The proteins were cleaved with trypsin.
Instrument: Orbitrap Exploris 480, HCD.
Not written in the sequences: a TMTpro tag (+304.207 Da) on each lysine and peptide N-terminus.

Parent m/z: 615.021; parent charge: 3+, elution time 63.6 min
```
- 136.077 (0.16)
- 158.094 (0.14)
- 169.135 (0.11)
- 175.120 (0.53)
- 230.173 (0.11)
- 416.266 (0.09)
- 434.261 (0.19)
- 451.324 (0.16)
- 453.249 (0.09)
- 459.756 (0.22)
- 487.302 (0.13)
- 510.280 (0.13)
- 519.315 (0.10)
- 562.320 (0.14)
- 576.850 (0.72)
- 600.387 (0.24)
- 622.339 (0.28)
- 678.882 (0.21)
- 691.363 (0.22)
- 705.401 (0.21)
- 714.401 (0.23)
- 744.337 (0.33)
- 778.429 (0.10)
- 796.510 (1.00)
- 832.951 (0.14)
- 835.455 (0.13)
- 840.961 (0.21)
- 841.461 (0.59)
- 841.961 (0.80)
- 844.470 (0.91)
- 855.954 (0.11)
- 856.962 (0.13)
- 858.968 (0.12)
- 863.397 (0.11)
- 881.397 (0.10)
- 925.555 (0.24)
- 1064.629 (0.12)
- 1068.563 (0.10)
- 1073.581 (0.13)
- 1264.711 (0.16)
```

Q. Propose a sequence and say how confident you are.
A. {"EQEAREPVLAQLR": "99%"}

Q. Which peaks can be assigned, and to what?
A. 158.094 -> y(1)-NH3+; 175.120 -> y(1)+; 416.266 -> y(3)+; 434.261 -> b(1)+; 459.756 -> b(5)++; 487.302 -> y(4)+; 562.320 -> b(2)+; 576.850 -> y(10)++; 600.387 -> y(5)+; 622.339 -> b(8)++; 678.882 -> b(9)++; 691.363 -> b(3)+; 705.401 -> y(12)++; 714.401 -> b(10)++; 778.429 -> b(11)++; 796.510 -> y(7)+; 925.555 -> y(8)+; 1064.629 -> y(9)-NH3+; 1264.711 -> y(11)-NH3+